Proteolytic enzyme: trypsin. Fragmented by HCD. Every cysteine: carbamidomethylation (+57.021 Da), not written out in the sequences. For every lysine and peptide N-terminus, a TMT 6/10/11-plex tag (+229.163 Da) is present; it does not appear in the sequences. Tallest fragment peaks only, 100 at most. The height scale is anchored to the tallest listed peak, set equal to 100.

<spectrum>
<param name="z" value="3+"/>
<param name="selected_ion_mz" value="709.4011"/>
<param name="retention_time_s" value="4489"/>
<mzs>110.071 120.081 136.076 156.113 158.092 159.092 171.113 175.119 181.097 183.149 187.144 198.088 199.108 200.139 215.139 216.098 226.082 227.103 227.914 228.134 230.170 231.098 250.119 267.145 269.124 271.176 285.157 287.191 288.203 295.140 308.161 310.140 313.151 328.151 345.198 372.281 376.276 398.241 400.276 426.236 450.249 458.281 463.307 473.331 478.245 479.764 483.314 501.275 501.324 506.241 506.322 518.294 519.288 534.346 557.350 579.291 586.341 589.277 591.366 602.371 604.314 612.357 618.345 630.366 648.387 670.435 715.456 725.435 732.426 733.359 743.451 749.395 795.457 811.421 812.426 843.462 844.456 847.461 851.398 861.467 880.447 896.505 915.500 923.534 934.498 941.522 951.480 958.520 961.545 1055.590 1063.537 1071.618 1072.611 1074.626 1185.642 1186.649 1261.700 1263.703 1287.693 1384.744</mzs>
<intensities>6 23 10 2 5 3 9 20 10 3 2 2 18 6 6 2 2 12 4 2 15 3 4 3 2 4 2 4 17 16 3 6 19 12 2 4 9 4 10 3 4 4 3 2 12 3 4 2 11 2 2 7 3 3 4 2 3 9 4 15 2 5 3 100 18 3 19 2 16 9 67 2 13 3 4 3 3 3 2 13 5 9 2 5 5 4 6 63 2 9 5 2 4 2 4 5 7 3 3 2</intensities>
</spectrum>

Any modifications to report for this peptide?
None.

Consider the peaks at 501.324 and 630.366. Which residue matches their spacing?
A gap of 129.042 fits glutamate (E), residue mass 129.043.

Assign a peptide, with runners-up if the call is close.
GLTEIPTNLPETITEIR [confident]

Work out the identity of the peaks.
158.092 y1-NH3
171.113 int. PT-CO
175.119 y1
181.097 int. PT-H2O
187.144 int. LT-CO
198.088 int. TN-H2O
199.108 int. PT
200.139 int. NL-CO
215.139 int. LT
216.098 int. TN
227.103 int. PE
228.134 int. NL
230.170 tag ion
231.098 int. TE
271.176 y2-NH3
287.191 b1
288.203 y2
295.140 int. PTN-H2O
310.140 int. PET-H2O
313.151 int. PTN
328.151 int. PET
372.281 a2
400.276 b2
426.236 int. IPTN
473.331 a3
479.764 y8^2
483.314 b3-H2O
501.324 b3
518.294 y4
602.371 a4
612.357 b4-H2O
630.366 b4
715.456 a5
725.435 b5-H2O
732.426 y6
743.451 b5
843.462 y7-H2O
861.467 y7
923.534 b7-H2O
958.520 y8
1055.590 b8
1185.642 y10
1186.649 y10 M+1